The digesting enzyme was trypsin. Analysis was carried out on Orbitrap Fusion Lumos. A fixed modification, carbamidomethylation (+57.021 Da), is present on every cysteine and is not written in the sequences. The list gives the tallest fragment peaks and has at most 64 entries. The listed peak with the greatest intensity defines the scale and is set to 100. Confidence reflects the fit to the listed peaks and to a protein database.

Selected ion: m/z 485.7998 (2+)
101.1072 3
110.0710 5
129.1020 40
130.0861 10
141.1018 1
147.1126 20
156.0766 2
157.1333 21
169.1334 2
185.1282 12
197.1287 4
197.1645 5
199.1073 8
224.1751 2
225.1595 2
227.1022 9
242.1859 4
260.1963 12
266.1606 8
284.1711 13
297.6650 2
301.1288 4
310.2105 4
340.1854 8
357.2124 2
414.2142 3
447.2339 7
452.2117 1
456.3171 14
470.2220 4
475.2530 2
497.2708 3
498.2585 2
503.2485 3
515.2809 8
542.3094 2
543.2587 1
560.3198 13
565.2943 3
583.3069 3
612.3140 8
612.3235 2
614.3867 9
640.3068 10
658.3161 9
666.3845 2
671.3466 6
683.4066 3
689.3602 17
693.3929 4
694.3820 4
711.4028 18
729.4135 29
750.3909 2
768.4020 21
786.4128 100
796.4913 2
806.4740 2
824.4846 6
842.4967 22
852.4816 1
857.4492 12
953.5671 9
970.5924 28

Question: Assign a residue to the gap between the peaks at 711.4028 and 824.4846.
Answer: Difference 113.0818, in line with leucine or isoleucine (L/I) (residue mass 113.0841).

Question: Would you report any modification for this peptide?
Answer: None.

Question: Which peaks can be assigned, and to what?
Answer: 101.1072 a1; 129.1020 y1-H2O; 130.0861 y1-NH3; 147.1126 y1; 199.1073 b4-NH3^2; 224.1751 b2-H2O; 225.1595 b2-NH3; 242.1859 b2; 260.1963 y2; 297.6650 b6-H2O^2; 310.2105 internal PVI; 340.1854 b3-NH3; 357.2124 b3; 456.3171 y4; 497.2708 b5-H2O; 498.2585 b5-NH3; 515.2809 b5; 614.3867 y6; 683.4066 a7; 693.3929 b7-H2O; 694.3820 b7-NH3; 711.4028 b7; 729.4135 y7; 796.4913 a8; 806.4740 b8-H2O; 824.4846 b8; 842.4967 y8; 970.5924 precursor

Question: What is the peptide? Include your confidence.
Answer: KLDGTPVIK, probability 99%

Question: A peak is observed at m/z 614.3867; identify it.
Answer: m/z 614.3867 corresponds to y6, i.e. the last 6 residues (GTPVIK), charge 1+.

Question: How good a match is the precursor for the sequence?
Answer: Referenced to the computed m/z of 485.8002, the error is -0.9 ppm.